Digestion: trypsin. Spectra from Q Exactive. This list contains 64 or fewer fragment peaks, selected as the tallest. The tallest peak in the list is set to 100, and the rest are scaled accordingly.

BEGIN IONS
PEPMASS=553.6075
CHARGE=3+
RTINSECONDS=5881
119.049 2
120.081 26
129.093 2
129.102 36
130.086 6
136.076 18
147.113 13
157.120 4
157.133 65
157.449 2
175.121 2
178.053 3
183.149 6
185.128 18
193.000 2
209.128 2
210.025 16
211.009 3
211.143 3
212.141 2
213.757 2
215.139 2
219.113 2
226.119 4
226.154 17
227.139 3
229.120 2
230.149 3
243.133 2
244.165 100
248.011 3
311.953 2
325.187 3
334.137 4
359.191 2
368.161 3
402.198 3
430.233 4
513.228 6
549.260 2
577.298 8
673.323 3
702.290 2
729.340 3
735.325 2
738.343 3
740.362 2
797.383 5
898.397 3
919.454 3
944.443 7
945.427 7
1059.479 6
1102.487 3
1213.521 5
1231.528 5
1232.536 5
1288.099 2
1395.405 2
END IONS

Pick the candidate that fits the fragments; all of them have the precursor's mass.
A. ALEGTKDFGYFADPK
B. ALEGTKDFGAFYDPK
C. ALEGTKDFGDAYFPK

A; ALEGTKDFGYFADPK.

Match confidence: 0.99
Explained peaks:
147.113	y1 +K
244.165	y2 +P
359.191	y3 +D
430.233	y4 +A
577.298	y5 +F
740.362	y6 +Y
797.383	y7 +G
944.443	y8 +F
1059.479	y9 +D
673.323	y12^2+ +GTK
185.128	b2 +AL
919.454	b9
129.102	y1-H2O
130.086	y1-NH3
226.154	y2-H2O
227.139	y2-NH3
729.340	y13-NH3^2+
157.133	a2
212.141	int TK-H2O
215.139	int LE-CO
219.113	int FA
230.149	int TK
243.133	int LE
334.137	int FAD
368.161	int FGY
402.198	int GTKD
120.081	imm F
136.076	imm Y